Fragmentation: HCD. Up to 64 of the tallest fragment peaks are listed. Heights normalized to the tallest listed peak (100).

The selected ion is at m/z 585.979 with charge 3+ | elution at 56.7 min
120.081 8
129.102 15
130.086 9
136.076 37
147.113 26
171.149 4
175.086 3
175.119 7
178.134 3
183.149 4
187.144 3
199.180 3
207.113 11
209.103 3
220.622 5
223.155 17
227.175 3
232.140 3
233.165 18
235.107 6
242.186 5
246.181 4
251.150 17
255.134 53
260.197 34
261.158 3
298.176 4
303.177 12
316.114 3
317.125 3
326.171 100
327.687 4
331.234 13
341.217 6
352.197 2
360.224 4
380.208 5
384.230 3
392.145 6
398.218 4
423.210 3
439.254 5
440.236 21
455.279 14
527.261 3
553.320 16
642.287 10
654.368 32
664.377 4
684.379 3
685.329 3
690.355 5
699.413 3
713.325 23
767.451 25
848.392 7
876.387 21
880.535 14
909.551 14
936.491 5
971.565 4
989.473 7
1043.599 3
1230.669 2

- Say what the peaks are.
    175.119 y1
  232.140 y2
  303.177 y3
  440.236 y4
  220.622 y4++
  553.320 y5
  654.368 y6
  327.687 y6++
  767.451 y7
  384.230 y7++
  880.535 y8
  1043.599 y9
  251.150 b2
  398.218 b3
  527.261 b4
  642.287 b5
  713.325 b6
  876.387 b7
  989.473 b8
  423.210 y4-NH3
  380.208 b3-H2O
  223.155 a2
  685.329 a6
  848.392 a7
  199.180 LL-CO internal
  207.113 AY-CO internal
  209.103 HA internal
  227.175 LL internal
  233.165 LF-CO internal
  235.107 AY internal
  261.158 LF internal
  316.114 EDA internal
  352.197 TLH internal
  392.145 FED internal
  120.081 imm. F
  136.076 imm. Y

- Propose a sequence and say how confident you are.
  1. HLFEDAYLLTLHAGR - 99%

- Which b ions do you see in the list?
  b2, b3, b4, b5, b6, b7 and b8.

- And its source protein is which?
  Histone H3-like centromeric protein A (CENPA, P49450), residues 104 to 118.

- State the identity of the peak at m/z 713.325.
  m/z 713.325 represents b6, namely the first 6 residues (HLFEDA), charge 1+.